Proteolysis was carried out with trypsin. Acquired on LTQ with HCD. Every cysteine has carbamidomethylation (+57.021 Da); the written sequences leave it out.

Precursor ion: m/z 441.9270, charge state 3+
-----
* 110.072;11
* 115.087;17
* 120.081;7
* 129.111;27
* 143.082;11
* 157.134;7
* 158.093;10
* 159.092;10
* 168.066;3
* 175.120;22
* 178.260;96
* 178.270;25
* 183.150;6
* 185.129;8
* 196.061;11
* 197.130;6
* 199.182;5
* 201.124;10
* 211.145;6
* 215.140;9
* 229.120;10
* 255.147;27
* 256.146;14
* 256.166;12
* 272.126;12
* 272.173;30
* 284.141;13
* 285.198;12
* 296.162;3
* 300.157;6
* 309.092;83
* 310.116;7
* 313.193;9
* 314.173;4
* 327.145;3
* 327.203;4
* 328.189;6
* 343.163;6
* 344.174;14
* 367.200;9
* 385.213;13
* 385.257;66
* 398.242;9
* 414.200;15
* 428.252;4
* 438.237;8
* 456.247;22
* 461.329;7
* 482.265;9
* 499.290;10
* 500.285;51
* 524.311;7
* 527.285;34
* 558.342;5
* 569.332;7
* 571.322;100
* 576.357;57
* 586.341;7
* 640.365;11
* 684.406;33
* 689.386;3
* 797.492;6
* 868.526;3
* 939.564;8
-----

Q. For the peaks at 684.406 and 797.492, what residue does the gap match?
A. Gap: 113.086 | Match: leucine or isoleucine (L/I) | Residue mass: 113.084

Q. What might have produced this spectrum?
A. AAEIAALIADIPR (near certain, 99%)

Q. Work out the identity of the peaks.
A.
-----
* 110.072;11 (?)
* 115.087;17 (a2)
* 120.081;7 (?)
* 129.111;27 (?)
* 143.082;11 (b2)
* 157.134;7 (internal IA-28)
* 158.093;10 (y1-17)
* 159.092;10 (?)
* 168.066;3 (?)
* 175.120;22 (y1)
* 178.260;96 (?)
* 178.270;25 (?)
* 183.150;6 (internal IP-28)
* 185.129;8 (internal IA)
* 196.061;11 (?)
* 197.130;6 (?)
* 199.182;5 (?)
* 201.124;10 (internal DI-28)
* 211.145;6 (internal IP)
* 215.140;9 (?)
* 229.120;10 (internal DI)
* 255.147;27 (y2-17)
* 256.146;14 (?)
* 256.166;12 (internal IAA)
* 272.126;12 (b3)
* 272.173;30 (y2)
* 284.141;13 (?)
* 285.198;12 (?)
* 296.162;3 (internal AEI-18)
* 300.157;6 (internal IAD)
* 309.092;83 (?)
* 310.116;7 (?)
* 313.193;9 (?)
* 314.173;4 (internal AEI)
* 327.145;3 (?)
* 327.203;4 (?)
* 328.189;6 (?)
* 343.163;6 (?)
* 344.174;14 (?)
* 367.200;9 (b4-18)
* 385.213;13 (b4)
* 385.257;66 (y3)
* 398.242;9 (?)
* 414.200;15 (?)
* 428.252;4 (a5)
* 438.237;8 (b5-18)
* 456.247;22 (b5)
* 461.329;7 (?)
* 482.265;9 (?)
* 499.290;10 (a6)
* 500.285;51 (y4)
* 524.311;7 (?)
* 527.285;34 (b6)
* 558.342;5 (?)
* 569.332;7 (?)
* 571.322;100 (y5)
* 576.357;57 (?)
* 586.341;7 (?)
* 640.365;11 (b7)
* 684.406;33 (y6)
* 689.386;3 (?)
* 797.492;6 (y7)
* 868.526;3 (y8)
* 939.564;8 (y9)
-----